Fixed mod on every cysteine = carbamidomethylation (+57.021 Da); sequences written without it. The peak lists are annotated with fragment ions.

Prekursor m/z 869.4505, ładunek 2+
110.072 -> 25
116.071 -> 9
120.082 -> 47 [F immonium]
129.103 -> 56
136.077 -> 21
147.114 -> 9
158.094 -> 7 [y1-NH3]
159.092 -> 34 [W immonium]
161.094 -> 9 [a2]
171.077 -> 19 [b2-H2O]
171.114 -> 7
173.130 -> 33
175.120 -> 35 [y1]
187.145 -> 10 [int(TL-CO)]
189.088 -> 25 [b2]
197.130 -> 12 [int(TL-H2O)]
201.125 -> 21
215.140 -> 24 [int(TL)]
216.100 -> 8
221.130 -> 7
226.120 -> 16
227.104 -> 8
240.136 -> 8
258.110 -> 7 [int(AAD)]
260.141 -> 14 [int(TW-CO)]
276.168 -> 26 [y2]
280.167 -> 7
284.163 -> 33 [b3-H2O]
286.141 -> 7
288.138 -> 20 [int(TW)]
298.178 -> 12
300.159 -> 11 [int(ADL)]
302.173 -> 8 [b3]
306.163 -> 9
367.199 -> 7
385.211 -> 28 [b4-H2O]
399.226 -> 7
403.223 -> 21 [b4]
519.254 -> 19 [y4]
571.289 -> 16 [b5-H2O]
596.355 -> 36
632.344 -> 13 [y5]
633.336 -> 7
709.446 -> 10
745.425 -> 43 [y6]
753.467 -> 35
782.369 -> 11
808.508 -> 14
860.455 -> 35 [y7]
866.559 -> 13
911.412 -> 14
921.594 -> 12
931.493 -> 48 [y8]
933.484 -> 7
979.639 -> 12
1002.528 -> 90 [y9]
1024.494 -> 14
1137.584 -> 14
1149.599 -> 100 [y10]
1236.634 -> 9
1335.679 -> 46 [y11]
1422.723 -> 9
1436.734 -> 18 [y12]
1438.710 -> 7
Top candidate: STLTWFAADLINETR
How sure: confident, 99%
Modifications: none
Calculated monoisotopic mass: 1736.8733 Da
Error: +7.5 ppm
Explained intensity: 62%
Backbone bonds with an ion: 12 of 14
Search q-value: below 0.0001
Source protein: Acyl-coenzyme A oxidase (PXP2, Q5AJD6)
Position in protein: 430-444
Measured neutral mass: 1736.886 Da

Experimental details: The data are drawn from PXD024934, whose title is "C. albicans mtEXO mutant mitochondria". The material is from Candida albicans. Experimental condition: material: isolated mitochondria; extract: FASP trypsin digest. Proteolysis was carried out with trypsin. MS2 spectra: HCD, acquired on LTQ Orbitrap Elite.